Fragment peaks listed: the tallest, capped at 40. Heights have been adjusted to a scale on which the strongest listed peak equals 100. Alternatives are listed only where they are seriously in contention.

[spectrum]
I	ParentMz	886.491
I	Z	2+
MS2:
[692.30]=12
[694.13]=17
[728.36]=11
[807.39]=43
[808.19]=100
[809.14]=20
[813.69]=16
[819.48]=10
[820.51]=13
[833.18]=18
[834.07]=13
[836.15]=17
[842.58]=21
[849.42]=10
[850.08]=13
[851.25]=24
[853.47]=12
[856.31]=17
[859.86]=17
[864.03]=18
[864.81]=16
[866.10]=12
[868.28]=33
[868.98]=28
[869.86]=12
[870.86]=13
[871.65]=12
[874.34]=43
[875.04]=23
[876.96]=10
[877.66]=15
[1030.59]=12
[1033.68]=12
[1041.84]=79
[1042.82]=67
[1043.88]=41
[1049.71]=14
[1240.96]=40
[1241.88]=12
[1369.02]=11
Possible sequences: {"KQFGAPLASLQINQEK": 0.90}
Modifications: none
Bonds covered: 2 of 15
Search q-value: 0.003
Measured neutral mass: 1770.967 Da
Peak labels: precursor-H2O++ at 877.66, y9 at 1030.59, y11 at 1240.96, y11 13C at 1241.88

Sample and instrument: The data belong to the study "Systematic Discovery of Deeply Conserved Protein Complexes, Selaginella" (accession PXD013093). The sample under study is from Selaginella moellendorffii. The sample: run type: fraction series; material: green tissue; extract: native protein extract, size exclusion chromatography; fraction: SEC fraction 26. Protease used: trypsin. Instrument = Orbitrap Fusion Lumos. Fragments were measured at unit resolution, so match them within 0.5 m/z.